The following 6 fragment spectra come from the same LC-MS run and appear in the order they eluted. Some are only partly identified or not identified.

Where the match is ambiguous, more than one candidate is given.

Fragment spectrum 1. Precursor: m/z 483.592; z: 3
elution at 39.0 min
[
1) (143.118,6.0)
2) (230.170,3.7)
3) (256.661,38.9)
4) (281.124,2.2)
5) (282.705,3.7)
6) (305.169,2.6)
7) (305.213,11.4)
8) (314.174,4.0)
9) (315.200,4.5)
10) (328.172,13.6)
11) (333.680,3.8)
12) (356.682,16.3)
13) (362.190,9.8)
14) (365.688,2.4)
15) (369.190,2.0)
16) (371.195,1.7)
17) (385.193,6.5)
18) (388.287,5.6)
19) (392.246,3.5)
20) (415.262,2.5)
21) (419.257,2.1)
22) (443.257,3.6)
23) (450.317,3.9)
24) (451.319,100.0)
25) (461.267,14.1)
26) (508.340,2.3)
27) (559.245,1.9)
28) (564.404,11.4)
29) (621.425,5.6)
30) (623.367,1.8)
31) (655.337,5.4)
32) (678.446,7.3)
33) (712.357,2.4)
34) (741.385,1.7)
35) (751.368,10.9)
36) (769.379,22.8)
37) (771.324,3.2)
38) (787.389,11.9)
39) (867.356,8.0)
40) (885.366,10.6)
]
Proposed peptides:
- (tmtpro)-SS(ph)PDGGLK(tmtpro) | 98%
Mods: a TMTpro tag on the N-terminus, phosphorylation on S2 and a TMTpro tag on K8
Molecular formula: C47[13C]14H104N11[15N]4O22P
Cleavages seen: 6 of 7
Neutral mass: 1447.754 Da
Fragment annotation: 451.319 y1; 461.267 b2-H3PO4; 787.389 b6-H3PO4; 564.404 y2; 305.213 intact tag; 885.366 b6; 867.356 b6-H2O; 678.446 y4; 621.425 y3; 282.705 y2²⁺; 392.246 b1; 771.324 b4; 559.245 b2

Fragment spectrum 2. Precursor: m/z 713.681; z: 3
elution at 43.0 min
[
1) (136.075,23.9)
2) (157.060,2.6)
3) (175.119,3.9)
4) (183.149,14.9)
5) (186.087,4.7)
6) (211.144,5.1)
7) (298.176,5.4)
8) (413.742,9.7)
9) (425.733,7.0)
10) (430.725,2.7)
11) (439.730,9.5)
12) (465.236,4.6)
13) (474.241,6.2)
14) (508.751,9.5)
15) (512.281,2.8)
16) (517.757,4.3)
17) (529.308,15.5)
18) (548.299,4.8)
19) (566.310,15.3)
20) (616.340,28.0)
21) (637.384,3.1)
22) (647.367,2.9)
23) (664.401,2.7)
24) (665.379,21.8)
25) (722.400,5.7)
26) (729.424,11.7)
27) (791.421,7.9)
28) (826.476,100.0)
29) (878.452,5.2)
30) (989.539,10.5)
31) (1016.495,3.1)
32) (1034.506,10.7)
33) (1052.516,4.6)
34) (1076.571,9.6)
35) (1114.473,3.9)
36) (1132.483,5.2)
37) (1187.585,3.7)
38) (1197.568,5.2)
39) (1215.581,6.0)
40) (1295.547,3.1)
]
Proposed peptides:
- (tmtpro)-SSSVGS(ph)SSSYPISPAVSR | 75%
- (tmtpro)-SSSVGSS(ph)SSYPISPAVSR | 20%
Same sequence; the site is what is uncertain.
Neutral mass: 2138.021 Da
Fragment annotation, taking the likeliest candidate: 826.476 y8; 616.340 y6; 136.075 imm(Y); 665.379 b4; 529.308 y5; 566.310 b3; 183.149 internal-PI-CO; 729.424 y7; 989.539 y9; 413.742 y8²⁺; 1076.571 y10; 791.421 b6-H3PO4; 1215.581 b10-H3PO4; 722.400 b5; 298.176 internal-PIS; 878.452 b7-H3PO4; 1132.483 b9-H2O; 211.144 internal-PI; 548.299 b3-H2O; 1052.516 b9-H3PO4; 175.119 y1; 637.384 a4; 1295.547 b10-H2O; 647.367 b4-H2O; 512.281 y5-NH3

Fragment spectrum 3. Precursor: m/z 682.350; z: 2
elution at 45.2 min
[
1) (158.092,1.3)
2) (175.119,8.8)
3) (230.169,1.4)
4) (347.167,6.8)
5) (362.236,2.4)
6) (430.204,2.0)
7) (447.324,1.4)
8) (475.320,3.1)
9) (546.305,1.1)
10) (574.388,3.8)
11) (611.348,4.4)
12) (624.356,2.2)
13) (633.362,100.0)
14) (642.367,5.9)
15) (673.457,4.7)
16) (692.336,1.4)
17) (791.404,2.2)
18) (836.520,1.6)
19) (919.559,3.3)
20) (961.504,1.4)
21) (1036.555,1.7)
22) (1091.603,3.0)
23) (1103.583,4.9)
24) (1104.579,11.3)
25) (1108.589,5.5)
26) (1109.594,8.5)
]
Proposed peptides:
- (tmtpro)-GIVVYT(ph)GDR | 99%
Mods: a TMTpro tag on the N-terminus and phosphorylation on T6
Molecular formula: C51[13C]7H96N13[15N]2O20P
Cleavages seen: 7 of 8
Neutral mass: 1362.685 Da
Fragment annotation: 633.362 precursor-H3PO4²⁺; 175.119 y1; 347.167 y3; 673.457 b4; 574.388 b3; 919.559 b6-H3PO4; 475.320 b2; 1091.603 b8-H3PO4; 362.236 b1; 791.404 y7-H3PO4; 430.204 y4-H3PO4; 836.520 b5; 692.336 y6-H3PO4; 447.324 a2; 158.092 y1-NH3

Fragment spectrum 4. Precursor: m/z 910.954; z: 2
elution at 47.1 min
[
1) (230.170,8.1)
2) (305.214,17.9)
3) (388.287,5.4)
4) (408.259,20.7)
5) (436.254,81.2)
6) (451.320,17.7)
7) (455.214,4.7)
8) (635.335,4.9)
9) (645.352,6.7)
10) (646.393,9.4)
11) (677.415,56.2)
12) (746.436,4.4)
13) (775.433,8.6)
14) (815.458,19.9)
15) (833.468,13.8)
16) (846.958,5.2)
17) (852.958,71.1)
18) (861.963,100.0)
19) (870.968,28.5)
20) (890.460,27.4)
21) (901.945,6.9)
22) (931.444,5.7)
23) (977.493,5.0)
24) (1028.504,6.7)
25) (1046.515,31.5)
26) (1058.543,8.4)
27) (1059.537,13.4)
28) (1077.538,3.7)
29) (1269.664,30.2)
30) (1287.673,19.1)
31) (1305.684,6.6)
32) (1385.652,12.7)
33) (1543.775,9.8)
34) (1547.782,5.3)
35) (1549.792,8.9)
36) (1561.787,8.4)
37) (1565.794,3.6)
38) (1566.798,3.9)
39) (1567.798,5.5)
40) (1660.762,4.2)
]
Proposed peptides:
- (tmtpro)-MPIEDSS(ph)PEK(tmtpro) | 99%
Mods: a TMTpro tag on the N-terminus, phosphorylation on S7 and a TMTpro tag on K10
Molecular formula: C63[13C]14H128N13[15N]4O28PS
Cleavages seen: 7 of 9
Neutral mass: 1819.893 Da
Fragment annotation: 861.963 precursor-H3PO4²⁺; 436.254 b1; 677.415 y3; 1046.515 b7-H3PO4; 890.460 b5; 408.259 a1; 1287.673 y9-H3PO4; 305.214 intact tag; 451.320 y1; 833.468 y5-H3PO4; 1385.652 y9; 646.393 b3; 775.433 b4; 901.945 precursor-H2O²⁺; 931.444 y5; 977.493 b6; 455.214 internal-PIED; 746.436 y4-H3PO4; 1077.538 y7-H3PO4

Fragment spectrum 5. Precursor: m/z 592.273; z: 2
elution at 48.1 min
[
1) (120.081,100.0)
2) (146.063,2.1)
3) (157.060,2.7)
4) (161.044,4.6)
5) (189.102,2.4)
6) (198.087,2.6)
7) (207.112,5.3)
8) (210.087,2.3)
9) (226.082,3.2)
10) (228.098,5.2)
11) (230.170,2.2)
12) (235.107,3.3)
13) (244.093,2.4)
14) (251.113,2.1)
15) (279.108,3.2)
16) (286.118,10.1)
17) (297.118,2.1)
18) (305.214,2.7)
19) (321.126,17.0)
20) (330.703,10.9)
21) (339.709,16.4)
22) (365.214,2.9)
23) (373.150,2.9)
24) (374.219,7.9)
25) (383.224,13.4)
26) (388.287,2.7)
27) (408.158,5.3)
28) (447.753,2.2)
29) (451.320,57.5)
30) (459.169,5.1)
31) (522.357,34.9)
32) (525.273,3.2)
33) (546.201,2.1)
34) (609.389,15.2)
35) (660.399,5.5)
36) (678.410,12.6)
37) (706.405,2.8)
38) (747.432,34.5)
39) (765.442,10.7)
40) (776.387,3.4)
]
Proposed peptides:
- (ac)-MFSS(ph)SAK(tmtpro) | 98%
Mods: acetylation on the N-terminus, phosphorylation on S4 and a TMTpro tag on K7
Molecular formula: C42[13C]7H80N9[15N]2O18PS
Cleavages seen: 5 of 6
Neutral mass: 1182.531 Da
Fragment annotation: 120.081 imm(F); 451.320 y1; 522.357 y2; 321.126 b2; 339.709 y4-H3PO4²⁺; 609.389 y3; 383.224 y5-H3PO4²⁺; 678.410 y4-H3PO4; 765.442 y5-H3PO4; 207.112 internal-FS-CO; 408.158 b3; 776.387 y4; 235.107 internal-FS; 305.214 intact tag; 146.063 a1

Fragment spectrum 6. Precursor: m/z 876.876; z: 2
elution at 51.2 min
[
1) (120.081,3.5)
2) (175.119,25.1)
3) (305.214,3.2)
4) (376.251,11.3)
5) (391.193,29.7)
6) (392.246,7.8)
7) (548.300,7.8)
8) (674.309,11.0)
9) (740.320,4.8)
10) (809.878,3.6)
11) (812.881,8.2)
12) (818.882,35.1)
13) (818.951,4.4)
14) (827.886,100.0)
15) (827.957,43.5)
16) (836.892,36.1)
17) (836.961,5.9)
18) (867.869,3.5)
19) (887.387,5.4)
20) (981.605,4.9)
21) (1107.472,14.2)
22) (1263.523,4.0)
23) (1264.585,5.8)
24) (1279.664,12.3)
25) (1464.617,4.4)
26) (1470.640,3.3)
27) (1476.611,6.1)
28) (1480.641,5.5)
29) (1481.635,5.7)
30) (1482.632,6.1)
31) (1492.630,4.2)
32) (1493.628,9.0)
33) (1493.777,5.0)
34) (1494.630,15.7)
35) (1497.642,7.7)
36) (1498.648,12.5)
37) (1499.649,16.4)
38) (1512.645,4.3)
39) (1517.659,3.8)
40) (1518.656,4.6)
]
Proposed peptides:
- (tmtpro)-SSS(ph)GYFSFDTDR | 80%
- (tmtpro)-SS(ph)SGYFSFDTDR | 20%
Same sequence; the site is what is uncertain.
Neutral mass: 1751.737 Da
Fragment annotation, taking the likeliest candidate: 827.886 precursor-H3PO4²⁺; 391.193 y3; 175.119 y1; 1107.472 y9; 548.300 b3-H3PO4; 392.246 b1; 1482.632 b11-H3PO4 2nd isotope; 1264.585 b9-H3PO4; 1481.635 b11-H3PO4 isotope; 1480.641 b11-H3PO4; 887.387 y7; 740.320 y6; 1263.523 y11-H3PO4; 867.869 precursor-H2O²⁺; 120.081 imm(F); 305.214 intact tag

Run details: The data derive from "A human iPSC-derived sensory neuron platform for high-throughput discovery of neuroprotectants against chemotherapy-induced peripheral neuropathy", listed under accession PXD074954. The material is from Homo sapiens. SDS lysis, reduction/alkylation, methanol/chloroform precipitation, Lys-C/trypsin digestion, Fe-NTA phosphopeptide enrichment, TMTpro 18plex labelling, high-pH reversed-phase fractionation into 24 fractions, LC-MS/MS on Orbitrap Ascend. Recorded for this sample: run type: fraction series; extract: Fe-NTA phosphopeptide enrichment; fraction: 16. Digest: trypsin. Fragmentation was carried out by HCD, with Orbitrap Ascend as the instrument.